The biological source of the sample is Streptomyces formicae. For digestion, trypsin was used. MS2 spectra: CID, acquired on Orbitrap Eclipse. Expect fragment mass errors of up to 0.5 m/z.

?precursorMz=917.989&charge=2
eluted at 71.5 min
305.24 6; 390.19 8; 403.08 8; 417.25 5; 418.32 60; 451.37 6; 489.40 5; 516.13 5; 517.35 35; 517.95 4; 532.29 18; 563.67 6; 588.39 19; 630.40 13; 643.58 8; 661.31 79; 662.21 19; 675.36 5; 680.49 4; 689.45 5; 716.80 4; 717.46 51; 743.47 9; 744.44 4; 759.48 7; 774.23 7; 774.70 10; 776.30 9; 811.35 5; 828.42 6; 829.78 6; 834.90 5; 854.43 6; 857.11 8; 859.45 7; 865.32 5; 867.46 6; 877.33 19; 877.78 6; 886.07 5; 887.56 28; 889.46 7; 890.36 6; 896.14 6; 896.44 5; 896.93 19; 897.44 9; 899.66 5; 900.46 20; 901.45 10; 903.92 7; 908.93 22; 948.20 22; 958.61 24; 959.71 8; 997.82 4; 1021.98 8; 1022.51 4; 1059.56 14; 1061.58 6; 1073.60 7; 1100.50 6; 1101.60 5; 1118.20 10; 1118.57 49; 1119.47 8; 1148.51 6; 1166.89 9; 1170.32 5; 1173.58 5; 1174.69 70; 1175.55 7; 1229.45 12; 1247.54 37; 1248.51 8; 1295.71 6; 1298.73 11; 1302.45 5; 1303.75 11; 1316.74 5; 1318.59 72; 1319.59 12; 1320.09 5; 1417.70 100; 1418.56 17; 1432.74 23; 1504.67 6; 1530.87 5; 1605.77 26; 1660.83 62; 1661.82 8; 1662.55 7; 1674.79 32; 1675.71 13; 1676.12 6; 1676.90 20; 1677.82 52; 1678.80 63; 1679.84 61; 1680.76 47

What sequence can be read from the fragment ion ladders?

With a charge of 2+, the precursor at m/z 917.989 amounts to 1833.963 Da as a neutral molecule.

y ladder, starting at 19.018 for water plus a proton, read from the C-terminus:
y ion 403.08: +384.06 = a gap that this step does not resolve
y ion 532.29: +129.21 = E
y ion 661.31: +129.02 = E
y ion 776.30: +114.99 = D
y ion 877.33: +101.03 = T
y ion 1061.58: +184.25 = a gap that may be A + L/I, or P + S (this step gives no order)
y ion 1118.57: +56.99 = G
y ion 1247.54: +128.97 = E
y ion 1318.59: +71.05 = A
y ion 1417.70: +99.11 = V
Last y ion to whole peptide (MH+): 417.27 = L/I with the terminal +304.21

Reading the b ions from the N-terminus, with a proton (1.007) as the start:
b1 418.32: +417.31 = L/I with the terminal +304.21
b2 517.35: +99.03 = V
b3 588.39: +71.04 = A
b4 717.46: +129.07 = E
b6 887.56: +170.10 = a gap that may be A + V, or G + L/I (this step gives no order)
b7 958.61: +71.05 = A
b8 1059.56: +100.95 = T
b9 1174.69: +115.13 = D
b10 1303.75: +129.06 = E
b11 1432.74: +128.99 = E
b13 1660.83: +228.09 = a gap that may be D + L/I, or E + V, or M + P, or N + N (this step gives no order)
MH+ less water exceeds the last b ion by 156.13, corresponding to R

Between the cleavages of b 887.56 and y 1061.58, by the precursor mass: 113.16 = L/I

The steps fix (tmtpro)-LVAEGLATDEE{228.09}R, where a mass stands for residues that they leave open. Any L could be I.

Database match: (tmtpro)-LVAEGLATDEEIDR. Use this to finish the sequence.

ID weighs 228.111, for the gap of 228.09.
Calculated mass 1833.964 Da; observed 1833.963 Da.

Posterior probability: 99%
Ion assignments:
403.08,y(3)
532.29,y(4)
661.31,y(5)
776.30,y(6)
877.33,y(7)
1061.58,y(9)
1118.57,y(10)
1247.54,y(11)
1318.59,y(12)
1417.70,y(13)
418.32,b(1)
517.35,b(2)
588.39,b(3)
717.46,b(4)
887.56,b(6)
958.61,b(7)
1059.56,b(8)
1174.69,b(9)
1303.75,b(10)
1432.74,b(11)
1660.83,b(13)
1100.50,y(10)-H2O
489.40,a(2)
689.45,a(4)
908.93,parent-H2O²⁺
662.21,y(5) iso1
959.71,b(7) iso1
1119.47,y(10) iso1
1175.55,b(9) iso1
1248.51,y(11) iso1
1319.59,y(12) iso1
1418.56,y(13) iso1
1661.82,b(13) iso1